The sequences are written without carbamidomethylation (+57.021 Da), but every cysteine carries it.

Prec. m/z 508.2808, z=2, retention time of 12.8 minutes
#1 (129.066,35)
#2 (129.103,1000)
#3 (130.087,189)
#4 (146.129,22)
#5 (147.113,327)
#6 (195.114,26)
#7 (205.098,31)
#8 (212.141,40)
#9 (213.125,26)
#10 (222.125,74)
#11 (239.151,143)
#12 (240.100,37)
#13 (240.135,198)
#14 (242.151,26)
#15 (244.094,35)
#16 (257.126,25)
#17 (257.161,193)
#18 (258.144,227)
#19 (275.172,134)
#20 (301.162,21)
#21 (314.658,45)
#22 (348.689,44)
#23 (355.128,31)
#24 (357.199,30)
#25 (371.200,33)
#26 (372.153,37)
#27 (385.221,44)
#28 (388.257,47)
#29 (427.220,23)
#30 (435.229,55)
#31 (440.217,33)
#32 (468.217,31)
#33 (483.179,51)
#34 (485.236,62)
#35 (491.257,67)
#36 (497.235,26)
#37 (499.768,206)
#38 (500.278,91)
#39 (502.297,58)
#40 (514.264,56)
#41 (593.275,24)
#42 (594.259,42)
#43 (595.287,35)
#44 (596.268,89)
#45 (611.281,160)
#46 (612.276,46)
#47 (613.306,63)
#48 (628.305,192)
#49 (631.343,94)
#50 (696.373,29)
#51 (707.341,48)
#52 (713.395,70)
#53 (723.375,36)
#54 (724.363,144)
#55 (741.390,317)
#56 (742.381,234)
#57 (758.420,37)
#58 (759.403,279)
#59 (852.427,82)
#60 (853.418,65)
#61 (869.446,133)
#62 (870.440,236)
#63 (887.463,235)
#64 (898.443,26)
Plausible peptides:
1. KQQENIQK (99%)
Theoretical neutral mass: 1014.5458 Da | Explained intensity: 82% | Protein match: B30.2/SPRY domain-containing protein (si:ch211-14a17.10, A0A8P4GA14) | Position in protein: 364-371 | Measured neutral mass: 1014.547 Da | Order taken from the database: none
Peak annotations: 129.10 [y1-H2O], 147.11 [y1], 741.39 [b6], 759.40 [y6], 870.44 [y7-NH3], 887.46 [y7], 742.38 [y6-NH3], 258.14 [y2-NH3], 499.77 [precursor-NH3++], 240.14 [b2-NH3], 257.16 [b2], 628.31 [b5], 130.09 [y1-NH3], 611.28 [b5-NH3], 724.36 [b6-NH3], 239.15 [b2-H2O], 275.17 [y2], 869.45 [b7], 631.34 [y5], 852.43 [b7-NH3], 713.40 [a6], 485.24 [int. QENI], 502.30 [y4], 514.26 [b4], 435.23 [b7++], 388.26 [y3], 314.66 [b5++], 385.22 [b3], 372.15 [int. QEN], 723.38 [b6-H2O], 244.09 [int. EN], 371.20 [b6++], 497.24 [b4-NH3], 242.15 [int. IQ], 257.13 [int. QQ]

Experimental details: This sample is of Dicentrarchus labrax origin. Conditions of this sample: material: blood serum. The protease here was trypsin. Instrument: Orbitrap Exploris 480.